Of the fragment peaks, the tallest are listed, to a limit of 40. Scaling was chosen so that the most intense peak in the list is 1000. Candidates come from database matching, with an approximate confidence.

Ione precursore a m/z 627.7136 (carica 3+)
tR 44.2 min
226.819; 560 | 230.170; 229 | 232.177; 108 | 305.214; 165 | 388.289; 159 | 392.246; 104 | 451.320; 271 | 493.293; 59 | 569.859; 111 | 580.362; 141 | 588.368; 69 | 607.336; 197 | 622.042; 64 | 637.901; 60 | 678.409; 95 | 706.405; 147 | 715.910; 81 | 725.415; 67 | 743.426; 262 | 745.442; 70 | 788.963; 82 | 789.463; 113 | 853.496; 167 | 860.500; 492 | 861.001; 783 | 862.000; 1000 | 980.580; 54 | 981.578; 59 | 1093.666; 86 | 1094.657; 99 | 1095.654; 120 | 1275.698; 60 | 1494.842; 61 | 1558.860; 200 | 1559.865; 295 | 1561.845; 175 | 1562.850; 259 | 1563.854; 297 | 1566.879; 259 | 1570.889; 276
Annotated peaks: 451.320 -> y1, 743.426 -> y3, 607.336 -> b3, 305.214 -> cleaved tag, 706.405 -> b4, 580.362 -> y2, 569.859 -> b5++, 392.246 -> b1, 678.409 -> a4, 715.910 -> b7++, 745.442 -> y7++, 588.368 -> y4++, 725.415 -> y3-H2O, 622.042 -> precursor-NH3+++, 637.901 -> y5++, 493.293 -> b2
Candidate peptides:
1) [+304.2071]-STNVK[+304.2071]YEK[+304.2071] (0.99)
Modifications: a TMTpro tag on the N-terminus, a TMTpro tag on K5 and a TMTpro tag on K8
Theoretical neutral mass: 1880.1189 Da
Precursor mass error: +0.0 ppm
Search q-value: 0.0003
Source protein: Putative exported protein (Bd3088, Q6MIR2)
Location: 105-112
Precursor neutral mass: 1880.119 Da
Order not fixed by the main ion series: none

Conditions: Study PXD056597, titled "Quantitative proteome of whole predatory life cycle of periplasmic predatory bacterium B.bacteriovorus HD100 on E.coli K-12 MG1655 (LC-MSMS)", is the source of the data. Organism: Bdellovibrio bacteriovorus HD100. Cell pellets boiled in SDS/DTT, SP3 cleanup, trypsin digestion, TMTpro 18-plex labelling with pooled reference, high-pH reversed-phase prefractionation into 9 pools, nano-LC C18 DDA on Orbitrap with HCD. The sample was digested using trypsin. Instrument: Orbitrap Fusion Lumos.